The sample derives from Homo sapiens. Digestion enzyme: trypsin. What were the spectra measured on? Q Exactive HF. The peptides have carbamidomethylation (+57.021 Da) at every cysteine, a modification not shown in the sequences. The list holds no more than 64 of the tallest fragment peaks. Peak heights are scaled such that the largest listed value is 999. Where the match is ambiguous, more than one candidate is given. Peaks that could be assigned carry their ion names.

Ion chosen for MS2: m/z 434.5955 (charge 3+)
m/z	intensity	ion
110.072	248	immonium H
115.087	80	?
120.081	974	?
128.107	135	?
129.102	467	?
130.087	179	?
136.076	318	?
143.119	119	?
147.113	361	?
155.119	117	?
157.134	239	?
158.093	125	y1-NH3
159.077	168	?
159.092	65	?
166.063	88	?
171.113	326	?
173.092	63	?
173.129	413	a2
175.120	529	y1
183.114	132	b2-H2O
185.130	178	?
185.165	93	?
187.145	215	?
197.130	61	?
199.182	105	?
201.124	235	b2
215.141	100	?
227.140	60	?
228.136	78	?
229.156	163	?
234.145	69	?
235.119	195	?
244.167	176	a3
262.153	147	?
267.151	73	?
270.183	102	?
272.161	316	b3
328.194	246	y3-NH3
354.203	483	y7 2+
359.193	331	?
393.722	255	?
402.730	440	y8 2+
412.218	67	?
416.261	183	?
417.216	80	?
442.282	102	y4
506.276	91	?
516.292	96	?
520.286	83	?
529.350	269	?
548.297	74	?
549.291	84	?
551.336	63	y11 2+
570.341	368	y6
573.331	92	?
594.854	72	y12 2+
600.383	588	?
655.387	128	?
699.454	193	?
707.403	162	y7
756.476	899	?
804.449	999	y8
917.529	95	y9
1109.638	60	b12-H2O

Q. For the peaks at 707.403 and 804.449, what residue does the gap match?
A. The spacing of 97.046 matches proline (P), whose residue mass is 97.053.

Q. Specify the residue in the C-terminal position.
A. Arginine, written R.

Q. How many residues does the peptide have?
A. Residues: 13.

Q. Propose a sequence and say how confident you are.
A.
* LSALLPHGAPGLR, very high

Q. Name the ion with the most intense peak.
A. At m/z 804.449: y8, corresponding to the last 8 residues (PHGAPGLR), charge 1+.

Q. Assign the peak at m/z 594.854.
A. Assignment for m/z 594.854: y12 2+, i.e. the last 12 residues (SALLPHGAPGLR), charge 2+.

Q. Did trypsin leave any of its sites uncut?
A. Missed cleavages: none.

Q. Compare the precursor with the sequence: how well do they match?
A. The m/z calculates to 434.5945, so the error is +2.4 ppm.